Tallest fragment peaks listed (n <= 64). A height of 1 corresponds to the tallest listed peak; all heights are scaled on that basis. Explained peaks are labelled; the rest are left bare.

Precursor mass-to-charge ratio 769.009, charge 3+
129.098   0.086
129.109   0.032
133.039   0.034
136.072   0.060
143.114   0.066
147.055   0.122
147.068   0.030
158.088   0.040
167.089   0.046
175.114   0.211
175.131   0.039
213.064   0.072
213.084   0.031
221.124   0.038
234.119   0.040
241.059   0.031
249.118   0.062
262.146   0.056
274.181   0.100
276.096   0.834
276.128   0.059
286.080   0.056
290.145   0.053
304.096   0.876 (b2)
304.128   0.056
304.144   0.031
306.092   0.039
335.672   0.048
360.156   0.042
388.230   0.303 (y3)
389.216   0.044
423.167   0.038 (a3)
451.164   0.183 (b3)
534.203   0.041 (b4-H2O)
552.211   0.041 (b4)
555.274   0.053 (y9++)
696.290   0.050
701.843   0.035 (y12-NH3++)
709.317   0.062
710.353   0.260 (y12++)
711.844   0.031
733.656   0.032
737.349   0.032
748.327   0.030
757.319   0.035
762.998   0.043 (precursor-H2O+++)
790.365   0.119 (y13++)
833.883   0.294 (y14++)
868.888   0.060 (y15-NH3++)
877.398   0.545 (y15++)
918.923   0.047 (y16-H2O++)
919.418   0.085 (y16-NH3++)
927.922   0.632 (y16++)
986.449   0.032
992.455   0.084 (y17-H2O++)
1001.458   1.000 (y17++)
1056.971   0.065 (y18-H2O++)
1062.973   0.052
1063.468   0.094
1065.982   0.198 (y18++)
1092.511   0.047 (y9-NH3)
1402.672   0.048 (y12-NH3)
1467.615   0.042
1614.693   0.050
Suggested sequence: [Carbamyl]-MEFTSSC[Carbamidomethyl]PNVSERSFDNVR
P(correct): 85%
Next best: none in contention
Modified residues: carbamylation on the N-terminus and carbamidomethylation on C7; Explained intensity: 63%; Cleavages seen: 9 of 18; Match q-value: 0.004; Protein match: Beta-crystallin A3 (CRYBA1, P05813); Protein positions: 46-64; Order not shown by the fragments: P8-V10, S11-D16, N17-R19

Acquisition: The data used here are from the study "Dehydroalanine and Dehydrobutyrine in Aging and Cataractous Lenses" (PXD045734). Derived from Homo sapiens. Experimental condition: material: lens fiber cells; extract: urea-insoluble fraction; lens region: outer nucleus. Peptides were produced with trypsin as the protease. Instrument: Q Exactive; fragmentation: HCD.